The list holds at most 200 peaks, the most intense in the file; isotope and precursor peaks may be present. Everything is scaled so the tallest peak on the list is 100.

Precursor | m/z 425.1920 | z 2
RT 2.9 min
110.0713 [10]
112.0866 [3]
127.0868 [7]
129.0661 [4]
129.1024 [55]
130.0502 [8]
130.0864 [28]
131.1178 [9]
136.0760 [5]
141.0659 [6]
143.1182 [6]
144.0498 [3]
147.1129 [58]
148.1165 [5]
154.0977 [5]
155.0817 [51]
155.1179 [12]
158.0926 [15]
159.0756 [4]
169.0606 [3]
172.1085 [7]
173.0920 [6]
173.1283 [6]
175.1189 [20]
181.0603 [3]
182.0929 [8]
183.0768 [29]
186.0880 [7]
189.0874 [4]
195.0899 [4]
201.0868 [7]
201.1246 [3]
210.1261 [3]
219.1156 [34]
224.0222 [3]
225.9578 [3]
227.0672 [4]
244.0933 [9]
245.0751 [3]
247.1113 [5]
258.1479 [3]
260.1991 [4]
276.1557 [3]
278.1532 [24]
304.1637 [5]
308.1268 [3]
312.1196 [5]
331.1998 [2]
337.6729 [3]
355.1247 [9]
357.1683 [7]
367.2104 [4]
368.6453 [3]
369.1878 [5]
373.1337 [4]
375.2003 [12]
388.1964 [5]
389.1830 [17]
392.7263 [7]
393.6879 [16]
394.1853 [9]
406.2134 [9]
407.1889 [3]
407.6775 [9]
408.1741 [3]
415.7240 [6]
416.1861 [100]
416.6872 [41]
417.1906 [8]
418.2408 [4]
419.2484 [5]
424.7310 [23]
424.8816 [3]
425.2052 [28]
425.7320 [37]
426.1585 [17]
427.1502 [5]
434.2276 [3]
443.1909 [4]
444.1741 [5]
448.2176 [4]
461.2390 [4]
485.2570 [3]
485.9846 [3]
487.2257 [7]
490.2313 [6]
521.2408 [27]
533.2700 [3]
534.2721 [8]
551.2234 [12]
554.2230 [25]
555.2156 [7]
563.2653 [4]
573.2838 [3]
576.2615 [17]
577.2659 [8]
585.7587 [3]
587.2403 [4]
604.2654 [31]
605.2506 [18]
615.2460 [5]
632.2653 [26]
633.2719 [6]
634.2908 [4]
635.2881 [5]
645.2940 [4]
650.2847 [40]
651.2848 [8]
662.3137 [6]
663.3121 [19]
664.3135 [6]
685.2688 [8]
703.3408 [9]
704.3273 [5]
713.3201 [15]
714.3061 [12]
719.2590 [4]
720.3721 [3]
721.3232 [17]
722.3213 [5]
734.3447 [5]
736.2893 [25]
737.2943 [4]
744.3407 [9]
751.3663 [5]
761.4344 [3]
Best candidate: QAEDQMK
Estimated confidence: 99%
Backbone bonds with an ion: 6 of 6; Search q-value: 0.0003; Order not fixed by the main ion series: none
Peak annotations:
ion	m/z
y1	147.1129
y2	278.1532
y3	406.2134
y4	521.2408
y5	650.2847
y6	721.3232
b4	444.1741
y1-H2O	129.1024
y1-NH3	130.0864
y3-NH3	389.1830
b2-H2O	182.0929
b2-NH3	183.0768
b3-NH3	312.1196
b4-NH3	427.1502
b5-H2O	554.2230
b6-H2O	685.2688
a2	172.1085
prec-H2O++	416.1861
EDQ-H2O internal	355.1247
EDQ internal	373.1337
y1 13C	148.1165
prec-H2O++ 13C	416.6872
prec-H2O++ 13C2	417.1906
y5 13C	651.2848
y6 13C	722.3213

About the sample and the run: The sample analysed here came from Scophthalmus maximus. Experimental condition: material: liver lipid droplets; time: 48 hours post-injection; treatment: PBS injection (control). The protease used was trypsin. Instrument: Q Exactive HF; fragmentation: HCD.